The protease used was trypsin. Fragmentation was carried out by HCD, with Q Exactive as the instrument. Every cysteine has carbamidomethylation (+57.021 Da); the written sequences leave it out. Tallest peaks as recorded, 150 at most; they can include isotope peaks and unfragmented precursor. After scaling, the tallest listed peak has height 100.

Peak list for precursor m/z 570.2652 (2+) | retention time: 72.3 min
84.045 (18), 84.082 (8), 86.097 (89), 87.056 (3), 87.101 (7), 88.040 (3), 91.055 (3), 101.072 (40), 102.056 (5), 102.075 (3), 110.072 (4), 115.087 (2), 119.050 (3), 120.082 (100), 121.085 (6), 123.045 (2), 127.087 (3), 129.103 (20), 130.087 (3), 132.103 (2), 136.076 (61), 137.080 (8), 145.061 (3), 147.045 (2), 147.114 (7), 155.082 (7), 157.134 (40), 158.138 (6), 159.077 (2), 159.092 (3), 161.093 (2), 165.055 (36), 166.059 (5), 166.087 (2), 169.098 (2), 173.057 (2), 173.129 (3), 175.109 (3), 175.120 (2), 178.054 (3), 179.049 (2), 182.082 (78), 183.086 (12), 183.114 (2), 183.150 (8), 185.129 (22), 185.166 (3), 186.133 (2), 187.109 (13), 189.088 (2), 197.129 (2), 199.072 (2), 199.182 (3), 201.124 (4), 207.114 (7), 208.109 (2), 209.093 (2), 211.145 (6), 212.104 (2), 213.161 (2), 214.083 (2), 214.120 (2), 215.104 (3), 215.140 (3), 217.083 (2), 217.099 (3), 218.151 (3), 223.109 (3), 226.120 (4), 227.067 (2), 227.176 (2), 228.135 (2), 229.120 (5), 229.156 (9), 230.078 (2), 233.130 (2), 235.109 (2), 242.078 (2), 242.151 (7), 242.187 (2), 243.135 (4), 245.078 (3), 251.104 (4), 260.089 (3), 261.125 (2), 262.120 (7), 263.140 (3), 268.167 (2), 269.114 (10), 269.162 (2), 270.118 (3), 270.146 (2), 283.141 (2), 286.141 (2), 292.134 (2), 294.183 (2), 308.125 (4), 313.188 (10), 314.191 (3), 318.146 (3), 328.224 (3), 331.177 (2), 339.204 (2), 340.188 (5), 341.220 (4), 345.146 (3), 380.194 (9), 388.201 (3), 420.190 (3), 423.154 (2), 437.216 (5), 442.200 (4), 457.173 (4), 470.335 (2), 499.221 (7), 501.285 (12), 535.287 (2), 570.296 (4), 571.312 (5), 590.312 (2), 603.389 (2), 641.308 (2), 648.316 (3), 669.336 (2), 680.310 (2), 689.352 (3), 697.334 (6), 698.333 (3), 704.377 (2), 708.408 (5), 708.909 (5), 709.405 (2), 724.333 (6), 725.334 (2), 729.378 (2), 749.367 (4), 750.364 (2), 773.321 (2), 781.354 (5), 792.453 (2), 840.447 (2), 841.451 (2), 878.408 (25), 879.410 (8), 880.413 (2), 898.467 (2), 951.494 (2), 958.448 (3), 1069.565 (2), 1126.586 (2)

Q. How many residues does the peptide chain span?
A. Residue count: 11.

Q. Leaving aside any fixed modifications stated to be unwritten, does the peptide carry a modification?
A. No modification to report.

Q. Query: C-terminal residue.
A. Tyrosine, symbol Y.

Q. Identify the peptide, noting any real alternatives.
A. GGFPGPQGPYY
Chance of being right: 0.99
Other candidates: none close

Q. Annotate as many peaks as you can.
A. 182.082 y1 | 345.146 y2 | 442.200 y3 | 499.221 y4 | 724.333 y6 | 781.354 y7 | 878.408 y8 | 262.120 b3 | 641.308 b7 | 958.448 b10 | 87.056 a2 | 283.141 int. GPQ | 318.146 int. GPY | 380.194 int. PGPQ | 437.216 int. PGPQG | 84.045 Imm-Q-NH3 | 101.072 Imm-Q | 120.082 Imm-F | 136.076 Imm-Y | 102.075 Imm-Q iso1 | 121.085 Imm-F iso1 | 137.080 Imm-Y iso1 | 183.086 y1 iso1 | 725.334 y6 iso1 | 879.410 y8 iso1 | 880.413 y8 iso2

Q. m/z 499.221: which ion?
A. The m/z 499.221 peak is y4, meaning the last 4 residues (GPYY), charge 1+.